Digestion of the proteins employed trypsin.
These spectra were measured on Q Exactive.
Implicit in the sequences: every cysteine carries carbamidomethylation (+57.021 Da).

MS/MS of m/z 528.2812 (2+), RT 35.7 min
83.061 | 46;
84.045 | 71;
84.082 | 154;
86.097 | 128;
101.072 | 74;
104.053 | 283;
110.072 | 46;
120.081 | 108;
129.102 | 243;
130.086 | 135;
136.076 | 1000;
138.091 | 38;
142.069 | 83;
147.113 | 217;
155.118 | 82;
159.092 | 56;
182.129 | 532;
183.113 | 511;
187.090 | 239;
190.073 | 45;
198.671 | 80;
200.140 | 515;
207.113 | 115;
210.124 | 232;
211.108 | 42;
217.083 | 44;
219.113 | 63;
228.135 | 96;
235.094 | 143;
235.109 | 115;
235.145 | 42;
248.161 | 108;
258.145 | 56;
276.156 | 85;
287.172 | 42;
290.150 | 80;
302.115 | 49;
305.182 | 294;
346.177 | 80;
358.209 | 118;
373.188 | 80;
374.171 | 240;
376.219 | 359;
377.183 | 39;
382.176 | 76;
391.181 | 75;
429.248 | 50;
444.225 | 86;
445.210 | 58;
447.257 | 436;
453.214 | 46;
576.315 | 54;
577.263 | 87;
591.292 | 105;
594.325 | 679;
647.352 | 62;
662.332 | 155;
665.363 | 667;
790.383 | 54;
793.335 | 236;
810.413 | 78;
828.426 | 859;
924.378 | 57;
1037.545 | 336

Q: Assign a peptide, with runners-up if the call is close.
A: QVYAFAAGTK
Confidence: secure, 99%

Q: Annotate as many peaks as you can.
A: immonium Y = 136.076, y(8) = 828.426, y(6) = 594.325, y(7) = 665.363, a(2) = 200.140, y(5) = 447.257, y(4) = 376.219, y(3) = 305.182, y(1)-H2O = 129.102, b(3)-NH3 = 374.171, b(2)-H2O = 210.124, y(1) = 147.113, b(6)-H2O = 662.332, immonium K-NH3 = 84.082, y(1)-NH3 = 130.086, y(4)-H2O = 358.209, int. YA = 235.109, int. YA-CO = 207.113, immonium F = 120.081, y(2) = 248.161, b(5)-H2O = 591.292, b(2) = 228.135, b(4)-H2O = 444.225, int. AFA = 290.150, b(3)-H2O = 373.188, y(8)-H2O = 810.413, int. YAF = 382.176, a(1) = 101.072, immonium Q-NH3 = 84.045, int. AF = 219.113, y(7)-H2O = 647.352, b(4)-NH3 = 445.210, y(6)-H2O = 576.315, b(8)-H2O = 790.383, y(5)-H2O = 429.248, int. YAFA = 453.214, b(2)-NH3 = 211.108, y(3)-H2O = 287.172

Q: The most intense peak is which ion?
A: The peak at m/z 136.076 comes from immonium Y, that is, the immonium ion of tyrosine.

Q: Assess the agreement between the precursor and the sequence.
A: Compared with the calculated m/z (528.2796), the error amounts to +2.9 ppm.

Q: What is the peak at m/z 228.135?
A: Ion b(2) is the peak at m/z 228.135: the first 2 residues (QV), charge 1+.

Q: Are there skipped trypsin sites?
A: The peptide contains none.